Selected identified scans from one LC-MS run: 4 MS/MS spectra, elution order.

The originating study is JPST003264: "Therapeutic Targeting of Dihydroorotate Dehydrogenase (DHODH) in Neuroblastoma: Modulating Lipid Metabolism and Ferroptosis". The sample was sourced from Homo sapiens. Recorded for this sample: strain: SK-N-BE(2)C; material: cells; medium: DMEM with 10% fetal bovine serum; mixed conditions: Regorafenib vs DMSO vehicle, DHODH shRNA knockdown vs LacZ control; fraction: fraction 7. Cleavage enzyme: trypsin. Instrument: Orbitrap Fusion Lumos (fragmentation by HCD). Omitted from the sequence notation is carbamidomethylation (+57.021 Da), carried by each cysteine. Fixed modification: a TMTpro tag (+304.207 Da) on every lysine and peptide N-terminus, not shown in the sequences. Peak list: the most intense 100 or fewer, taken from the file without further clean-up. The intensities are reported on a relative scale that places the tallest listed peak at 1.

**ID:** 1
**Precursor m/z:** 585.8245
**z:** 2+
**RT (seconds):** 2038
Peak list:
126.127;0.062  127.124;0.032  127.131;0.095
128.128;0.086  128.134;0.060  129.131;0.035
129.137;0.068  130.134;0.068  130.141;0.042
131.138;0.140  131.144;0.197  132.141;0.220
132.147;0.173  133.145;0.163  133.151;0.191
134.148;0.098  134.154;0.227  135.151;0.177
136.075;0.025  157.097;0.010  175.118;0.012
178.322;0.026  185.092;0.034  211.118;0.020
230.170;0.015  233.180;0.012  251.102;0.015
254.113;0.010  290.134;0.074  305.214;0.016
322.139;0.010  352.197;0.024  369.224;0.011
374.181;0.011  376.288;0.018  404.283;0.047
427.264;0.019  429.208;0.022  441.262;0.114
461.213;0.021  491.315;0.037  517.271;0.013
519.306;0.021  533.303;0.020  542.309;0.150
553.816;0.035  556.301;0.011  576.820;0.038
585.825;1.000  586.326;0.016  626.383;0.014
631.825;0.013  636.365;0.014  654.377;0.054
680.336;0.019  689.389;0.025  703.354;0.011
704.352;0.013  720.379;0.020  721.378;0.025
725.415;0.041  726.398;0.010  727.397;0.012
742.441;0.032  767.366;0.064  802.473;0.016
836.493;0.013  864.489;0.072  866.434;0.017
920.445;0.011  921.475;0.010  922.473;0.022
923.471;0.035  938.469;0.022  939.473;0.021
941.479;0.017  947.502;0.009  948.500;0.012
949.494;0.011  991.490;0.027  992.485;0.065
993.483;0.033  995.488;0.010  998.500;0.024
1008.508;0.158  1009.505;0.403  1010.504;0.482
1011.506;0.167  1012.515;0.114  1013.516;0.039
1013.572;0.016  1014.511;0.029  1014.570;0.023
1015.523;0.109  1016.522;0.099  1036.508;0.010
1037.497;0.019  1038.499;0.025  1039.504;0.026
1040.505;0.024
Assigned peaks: 290.134 y3 +PSS; 517.271 y5 +AR; 680.336 y6 +Y; 767.366 y7 +S; 404.283 b1 +V; 491.315 b2 +S; 654.377 b3 +Y; 725.415 b4 +A; 441.262 b5^2 +R; 533.303 b7^2 +PS; 429.208 y4-NH3; 636.365 b3-H2O; 864.489 b5-NH3; 376.288 a1; 626.383 a3; 576.820 parent-H2O^2; 585.825 parent^2; 322.139 int. SYA; 136.075 imm. Y; 305.214 whole tag; 126.127 reporter; 127.124 reporter; 127.131 reporter; 128.128 reporter; 128.134 reporter; 129.131 reporter; 129.137 reporter; 130.134 reporter; 130.141 reporter; 131.138 reporter; 131.144 reporter; 132.141 reporter; 132.147 reporter; 133.145 reporter; 133.151 reporter; 134.148 reporter; 134.154 reporter; 135.151 reporter; 586.326 parent^2 iso1
Likeliest peptide: VSYARPSS (prob. 99%)
Elemental formula: C45[13C]7H84N12[15N]2O16
Monoisotopic mass: 1169.6365 Da
Order not fixed by the main ion series: P6-S7

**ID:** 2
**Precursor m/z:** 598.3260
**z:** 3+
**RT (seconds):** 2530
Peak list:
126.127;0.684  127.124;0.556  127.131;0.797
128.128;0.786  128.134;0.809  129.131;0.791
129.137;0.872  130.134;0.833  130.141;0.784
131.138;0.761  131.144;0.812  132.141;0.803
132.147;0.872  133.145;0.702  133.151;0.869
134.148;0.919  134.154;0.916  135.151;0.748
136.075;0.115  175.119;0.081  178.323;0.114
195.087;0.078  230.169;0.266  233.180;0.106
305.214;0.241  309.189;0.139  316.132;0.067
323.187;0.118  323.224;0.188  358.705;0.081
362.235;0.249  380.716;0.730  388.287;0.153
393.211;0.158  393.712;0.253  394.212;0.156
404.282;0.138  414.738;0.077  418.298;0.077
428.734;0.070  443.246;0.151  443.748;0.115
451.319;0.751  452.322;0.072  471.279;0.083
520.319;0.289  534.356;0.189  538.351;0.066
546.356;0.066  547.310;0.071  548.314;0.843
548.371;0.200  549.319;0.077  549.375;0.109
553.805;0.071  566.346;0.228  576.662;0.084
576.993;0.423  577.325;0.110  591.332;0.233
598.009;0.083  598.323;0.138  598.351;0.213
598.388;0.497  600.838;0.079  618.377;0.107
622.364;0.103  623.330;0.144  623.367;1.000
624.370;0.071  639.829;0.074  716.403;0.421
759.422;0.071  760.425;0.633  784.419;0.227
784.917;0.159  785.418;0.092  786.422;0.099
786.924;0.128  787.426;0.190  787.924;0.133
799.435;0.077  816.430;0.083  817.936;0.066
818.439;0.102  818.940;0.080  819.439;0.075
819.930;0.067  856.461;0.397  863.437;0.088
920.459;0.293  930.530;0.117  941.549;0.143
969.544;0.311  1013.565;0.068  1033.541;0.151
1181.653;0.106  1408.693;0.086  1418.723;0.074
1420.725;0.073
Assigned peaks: 451.319 y1 +K; 566.346 y2 +D; 623.367 y3 +G; 760.425 y4 +H; 380.716 y4^2; 930.530 y6 +GI; 623.330 y9^2 +PAM(+15.99); 362.235 b1 +G; 548.314 b2 +W; 716.403 b4 +PA; 863.437 b5 +M(+15.99); 920.459 b6 +G; 1033.541 b7 +I; 1013.565 y7-CH4SO; 1181.653 y9-CH4SO; 591.332 y9-CH4SO^2; 799.435 b5-CH4SO; 856.461 b6-CH4SO; 969.544 b7-CH4SO; 520.319 a2; 576.993 parent-CH4SO^3; 598.323 parent^3; 195.087 int. HG; 316.132 int. PAM(+15.99); 305.214 whole tag; 126.127 reporter; 127.124 reporter; 127.131 reporter; 128.128 reporter; 128.134 reporter; 129.131 reporter; 129.137 reporter; 130.134 reporter; 130.141 reporter; 131.138 reporter; 131.144 reporter; 132.141 reporter; 132.147 reporter; 133.145 reporter; 133.151 reporter; 134.148 reporter; 134.154 reporter; 135.151 reporter; 452.322 y1 iso1; 549.319 b2 iso1; 577.325 parent-CH4SO^3 iso1; 624.370 y3 iso1
Likeliest peptide: GWPAM(+15.99)GIHGDK (prob. 99%)
Elemental formula: C68[13C]14H127N17[15N]4O21S
Monoisotopic mass: 1791.9587 Da
Order not fixed by the main ion series: P3-A4

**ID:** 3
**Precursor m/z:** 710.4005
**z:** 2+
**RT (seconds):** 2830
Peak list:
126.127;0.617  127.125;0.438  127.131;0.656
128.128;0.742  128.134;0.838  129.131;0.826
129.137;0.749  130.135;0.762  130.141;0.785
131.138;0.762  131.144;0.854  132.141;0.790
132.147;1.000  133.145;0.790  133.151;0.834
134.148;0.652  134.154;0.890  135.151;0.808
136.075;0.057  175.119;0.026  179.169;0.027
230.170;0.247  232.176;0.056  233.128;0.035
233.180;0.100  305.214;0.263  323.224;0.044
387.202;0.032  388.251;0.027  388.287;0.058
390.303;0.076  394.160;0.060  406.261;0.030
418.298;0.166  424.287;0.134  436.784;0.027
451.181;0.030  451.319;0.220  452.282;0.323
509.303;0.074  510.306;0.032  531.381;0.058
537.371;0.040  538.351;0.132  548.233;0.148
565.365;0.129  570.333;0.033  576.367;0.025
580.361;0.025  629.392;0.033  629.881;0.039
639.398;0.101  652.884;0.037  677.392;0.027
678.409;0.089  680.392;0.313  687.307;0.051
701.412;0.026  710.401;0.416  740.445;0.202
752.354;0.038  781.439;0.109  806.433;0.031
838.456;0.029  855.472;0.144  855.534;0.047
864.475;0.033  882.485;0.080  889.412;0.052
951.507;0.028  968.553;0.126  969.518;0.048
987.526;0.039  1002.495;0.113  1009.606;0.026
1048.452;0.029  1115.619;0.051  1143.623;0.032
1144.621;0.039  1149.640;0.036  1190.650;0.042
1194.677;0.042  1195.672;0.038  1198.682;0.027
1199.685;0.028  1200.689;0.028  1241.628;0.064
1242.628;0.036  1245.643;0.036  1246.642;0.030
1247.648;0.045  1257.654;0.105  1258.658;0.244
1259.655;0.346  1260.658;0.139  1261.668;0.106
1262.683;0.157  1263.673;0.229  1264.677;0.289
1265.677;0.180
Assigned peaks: 394.160 y3 +PYD; 451.181 y4 +G; 548.233 y5 +P; 889.412 y8 +GQR; 1002.495 y9 +L; 418.298 b1 +L; 531.381 b2 +L; 436.784 b5^2 +GQR; 687.307 y6-NH3; 855.534 b5-NH3; 1009.606 b7-NH3; 390.303 a1; 710.401 parent^2; 136.075 imm. Y; 305.214 whole tag; 126.127 reporter; 127.125 reporter; 127.131 reporter; 128.128 reporter; 128.134 reporter; 129.131 reporter; 129.137 reporter; 130.135 reporter; 130.141 reporter; 131.138 reporter; 131.144 reporter; 132.141 reporter; 132.147 reporter; 133.145 reporter; 133.151 reporter; 134.148 reporter; 134.154 reporter; 135.151 reporter
Likeliest peptide: LLGQRPGPYD (prob. 85%)
Elemental formula: C58[13C]7H103N15[15N]2O18
Monoisotopic mass: 1418.7843 Da
Order not fixed by the main ion series: G3-R5, P8-D10

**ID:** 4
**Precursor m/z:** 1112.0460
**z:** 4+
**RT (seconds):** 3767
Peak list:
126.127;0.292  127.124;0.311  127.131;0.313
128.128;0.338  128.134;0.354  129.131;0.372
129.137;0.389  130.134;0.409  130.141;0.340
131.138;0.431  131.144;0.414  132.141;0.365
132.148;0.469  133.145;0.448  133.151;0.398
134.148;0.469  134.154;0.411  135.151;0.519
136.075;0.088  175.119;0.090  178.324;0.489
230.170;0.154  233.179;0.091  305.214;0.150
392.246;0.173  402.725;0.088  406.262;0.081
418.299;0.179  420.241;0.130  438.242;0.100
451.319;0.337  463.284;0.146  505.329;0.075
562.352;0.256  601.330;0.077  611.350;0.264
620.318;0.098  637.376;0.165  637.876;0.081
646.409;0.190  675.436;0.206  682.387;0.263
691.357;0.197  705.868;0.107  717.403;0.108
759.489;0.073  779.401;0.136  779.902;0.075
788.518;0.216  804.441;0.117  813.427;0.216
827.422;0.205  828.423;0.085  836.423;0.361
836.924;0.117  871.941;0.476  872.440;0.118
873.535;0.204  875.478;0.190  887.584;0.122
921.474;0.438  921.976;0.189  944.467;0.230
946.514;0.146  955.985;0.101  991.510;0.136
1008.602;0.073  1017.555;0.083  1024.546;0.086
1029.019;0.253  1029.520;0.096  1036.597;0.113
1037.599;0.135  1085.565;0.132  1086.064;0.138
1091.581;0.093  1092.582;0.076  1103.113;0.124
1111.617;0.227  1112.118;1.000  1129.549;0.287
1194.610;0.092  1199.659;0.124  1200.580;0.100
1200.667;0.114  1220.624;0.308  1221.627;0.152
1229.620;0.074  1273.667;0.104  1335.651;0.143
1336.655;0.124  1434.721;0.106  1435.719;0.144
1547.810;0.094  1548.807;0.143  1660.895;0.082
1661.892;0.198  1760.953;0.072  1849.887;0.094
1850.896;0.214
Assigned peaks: 451.319 y1 +K; 611.350 y2 +C; 682.387 y3 +A; 813.427 y4 +M; 944.467 y5 +M; 1129.549 y7 +GQ; 1200.580 y8 +A; 420.241 b1 +D; 620.318 b3 +AE; 691.357 b4 +A; 804.441 b5 +L; 875.478 b6 +A; 946.514 b7 +A; 1017.555 b8 +A; 1273.667 b10 +QQ; 705.868 b11^2 +H; 779.401 b12^2 +F; 836.423 b13^2 +N; 871.941 b14^2 +A; 921.474 b15^2 +V; 1029.019 b18^2 +SAG; 1085.565 b19^2 +L; 1229.620 b22^2 +SSN; 827.422 b13-H2O^2; 955.985 b16-H2O^2; 991.510 b17-H2O^2; 392.246 a1; 463.284 a2; 305.214 whole tag; 126.127 reporter; 127.124 reporter; 127.131 reporter; 128.128 reporter; 128.134 reporter; 129.131 reporter; 129.137 reporter; 130.134 reporter; 130.141 reporter; 131.138 reporter; 131.144 reporter; 132.141 reporter; 132.148 reporter; 133.145 reporter; 133.151 reporter; 134.148 reporter; 134.154 reporter; 135.151 reporter; 779.902 b12^2 iso1; 836.924 b13^2 iso1; 872.440 b14^2 iso1; 921.976 b15^2 iso1; 1029.520 b18^2 iso1; 1086.064 b19^2 iso1
Likeliest peptide: DAEALAAAQQHFNAVSAGLSSNEDGAEATLAGQMMACK selected as M+1 (prob. 85%)
Elemental formula: C173[13C]14H301N49[15N]4O65S3
Monoisotopic mass: 4443.1390 Da
Order not fixed by the main ion series: A2-E3, S16-G18, S20-N22, E23-L30, G32-Q33